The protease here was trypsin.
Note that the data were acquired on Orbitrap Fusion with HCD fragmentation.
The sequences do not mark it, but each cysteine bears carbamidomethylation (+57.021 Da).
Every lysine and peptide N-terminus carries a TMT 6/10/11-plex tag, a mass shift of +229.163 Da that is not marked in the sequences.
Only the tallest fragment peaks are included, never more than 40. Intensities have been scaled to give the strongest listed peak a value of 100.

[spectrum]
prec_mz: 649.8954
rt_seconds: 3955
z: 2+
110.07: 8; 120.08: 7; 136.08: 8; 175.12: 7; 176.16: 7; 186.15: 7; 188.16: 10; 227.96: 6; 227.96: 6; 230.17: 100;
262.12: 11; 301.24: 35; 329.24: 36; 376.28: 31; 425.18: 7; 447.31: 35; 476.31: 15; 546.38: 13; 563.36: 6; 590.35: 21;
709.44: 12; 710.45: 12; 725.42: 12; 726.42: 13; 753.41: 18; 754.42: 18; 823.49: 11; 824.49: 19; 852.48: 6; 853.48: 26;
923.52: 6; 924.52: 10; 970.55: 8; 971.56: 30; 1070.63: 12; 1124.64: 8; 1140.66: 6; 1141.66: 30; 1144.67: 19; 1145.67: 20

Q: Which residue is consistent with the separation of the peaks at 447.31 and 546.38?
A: gap=99.07; residue=valine (V); residue mass=99.07

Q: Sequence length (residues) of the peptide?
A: The peptide is 7 residues long.

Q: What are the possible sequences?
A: VFNYVAK [confident, 99%]

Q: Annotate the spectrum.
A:
- 120.08: imm F
- 136.08: imm Y
- 230.17: whole tag
- 301.24: a(1)
- 329.24: b(1)
- 376.28: y(1)
- 425.18: internal FNY
- 447.31: y(2)
- 476.31: b(2)
- 546.38: y(3)
- 590.35: b(3)
- 709.44: y(4)
- 725.42: a(4)
- 753.41: b(4)
- 823.49: y(5)
- 824.49: a(5)
- 852.48: b(5)
- 923.52: b(6)
- 970.55: y(6)

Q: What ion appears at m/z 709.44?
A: The ion observed at m/z 709.44 is y(4). It represents the last 4 residues (YVAK), charge 1+.